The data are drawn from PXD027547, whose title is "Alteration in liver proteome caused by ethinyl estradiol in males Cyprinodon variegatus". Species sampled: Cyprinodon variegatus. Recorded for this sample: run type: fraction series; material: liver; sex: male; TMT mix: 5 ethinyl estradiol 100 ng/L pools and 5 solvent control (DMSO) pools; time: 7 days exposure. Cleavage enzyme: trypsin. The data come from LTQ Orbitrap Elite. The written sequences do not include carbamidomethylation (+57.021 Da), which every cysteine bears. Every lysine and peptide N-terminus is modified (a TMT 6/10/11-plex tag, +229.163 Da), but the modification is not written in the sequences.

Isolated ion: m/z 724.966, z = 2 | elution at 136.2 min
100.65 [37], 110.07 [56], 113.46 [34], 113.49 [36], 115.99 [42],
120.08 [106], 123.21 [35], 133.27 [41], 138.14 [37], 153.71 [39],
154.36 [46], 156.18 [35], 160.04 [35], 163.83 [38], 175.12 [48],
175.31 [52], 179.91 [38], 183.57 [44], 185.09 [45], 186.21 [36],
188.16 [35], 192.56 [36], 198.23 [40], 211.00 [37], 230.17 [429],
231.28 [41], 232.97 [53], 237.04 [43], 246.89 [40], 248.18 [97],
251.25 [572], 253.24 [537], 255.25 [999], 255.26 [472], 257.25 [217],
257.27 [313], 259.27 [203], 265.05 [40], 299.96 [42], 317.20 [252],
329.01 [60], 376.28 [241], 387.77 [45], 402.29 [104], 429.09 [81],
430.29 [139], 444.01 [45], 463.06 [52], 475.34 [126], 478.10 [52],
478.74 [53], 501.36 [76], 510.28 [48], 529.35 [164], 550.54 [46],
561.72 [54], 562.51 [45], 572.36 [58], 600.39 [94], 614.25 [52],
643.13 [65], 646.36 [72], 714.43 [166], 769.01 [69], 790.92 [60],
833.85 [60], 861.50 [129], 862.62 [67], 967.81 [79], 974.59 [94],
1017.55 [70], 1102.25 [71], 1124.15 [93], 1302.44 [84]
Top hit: SLVANFIVK
ID confidence: 50%
Close rivals: SIVANFIVK, probability 50%
These differ only by I and L, which have the same mass.
Observed mass: 1447.917 Da
Fragment matches, assuming the first: tag ion (230.17), b1 (317.20), y1 (376.28), b5 (714.43), b3 (529.35), b2 (430.29), b6 (861.50), y2 (475.34), imm(F) (120.08), a2 (402.29), b4 (600.39), b7 (974.59), a3 (501.36)